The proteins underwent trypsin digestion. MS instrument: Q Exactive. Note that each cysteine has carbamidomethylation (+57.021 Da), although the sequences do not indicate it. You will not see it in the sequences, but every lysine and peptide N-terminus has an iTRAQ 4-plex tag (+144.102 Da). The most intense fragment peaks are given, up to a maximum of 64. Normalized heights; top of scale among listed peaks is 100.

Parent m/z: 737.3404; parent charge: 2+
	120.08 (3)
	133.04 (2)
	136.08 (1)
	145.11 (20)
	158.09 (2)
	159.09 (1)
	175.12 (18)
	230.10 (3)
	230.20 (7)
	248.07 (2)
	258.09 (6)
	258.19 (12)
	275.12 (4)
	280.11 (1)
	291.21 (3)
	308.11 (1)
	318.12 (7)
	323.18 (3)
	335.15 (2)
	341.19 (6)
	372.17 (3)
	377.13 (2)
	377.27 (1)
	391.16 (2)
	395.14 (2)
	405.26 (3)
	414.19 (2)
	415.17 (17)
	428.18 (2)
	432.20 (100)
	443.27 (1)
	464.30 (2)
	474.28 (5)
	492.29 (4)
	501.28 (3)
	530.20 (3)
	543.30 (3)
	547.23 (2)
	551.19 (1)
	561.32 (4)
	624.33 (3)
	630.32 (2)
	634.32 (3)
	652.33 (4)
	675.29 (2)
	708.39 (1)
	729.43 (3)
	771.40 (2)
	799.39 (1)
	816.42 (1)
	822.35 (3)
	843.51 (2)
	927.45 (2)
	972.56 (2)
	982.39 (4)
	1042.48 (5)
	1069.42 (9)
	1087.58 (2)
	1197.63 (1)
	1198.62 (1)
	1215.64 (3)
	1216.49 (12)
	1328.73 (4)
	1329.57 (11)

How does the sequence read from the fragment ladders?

Precursor m/z = 737.3404, charge = 2+, neutral mass = 1472.666 Da.

y series, read from the C-terminus, starting from water plus a proton (19.018):
y1 175.12: +156.10 = R
y2 335.15: +160.03 = C(+57.02)
y3 432.20: +97.05 = P
y4 547.23: +115.03 = D
y5 675.29: +128.06 = Q
y6 822.35: +147.06 = F
y7 982.39: +160.04 = C(+57.02)
y8 1069.42: +87.03 = S
y9 1216.49: +147.07 = F
Difference between MH+ and the last y ion: 257.18 = L/I with the terminal +144.10

b series (read from the N-terminus; start 1.007, a proton):
b1 258.19: +257.18 = L/I with the terminal +144.10
b2 405.26: +147.07 = F
b3 492.29: +87.03 = S
b4 652.33: +160.04 = C(+57.02)
b5 799.39: +147.06 = F
b6 927.45: +128.06 = Q
b7 1042.48: +115.03 = D
From the last b ion up to MH+ less water: 413.18 = a stretch that the mass alone does not identify

Matched to LFSCFQDPCR, 1472.666 Da calc. Note that the steps do not separate L from I.

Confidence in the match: confident, 99%
Fragment ions: [(120.08, "Imm-F"), (133.04, "Imm-C(cam)"), (145.11, "whole tag"), (158.09, "y1-NH3"), (175.12, "y1"), (230.10, "int. PC-CO"), (230.20, "a1"), (248.07, "int. SC"), (258.09, "int. PC"), (258.19, "b1"), (280.11, "int. CF-CO"), (308.11, "int. CF"), (318.12, "y2-NH3"), (335.15, "y2"), (377.13, "int. FSC-H2O"), (377.27, "a2"), (391.16, "int. FQD"), (395.14, "int. FSC"), (405.26, "b2"), (414.19, "y3-H2O"), (415.17, "y3-NH3"), (432.20, "y3"), (464.30, "a3"), (474.28, "b3-H2O"), (492.29, "b3"), (530.20, "y4-NH3"), (547.23, "y4"), (551.19, "int. CFQD"), (624.33, "a4"), (634.32, "b4-H2O"), (652.33, "b4"), (675.29, "y5"), (771.40, "a5"), (799.39, "b5"), (822.35, "y6"), (927.45, "b6"), (982.39, "y7"), (1042.48, "b7"), (1069.42, "y8"), (1216.49, "y9")]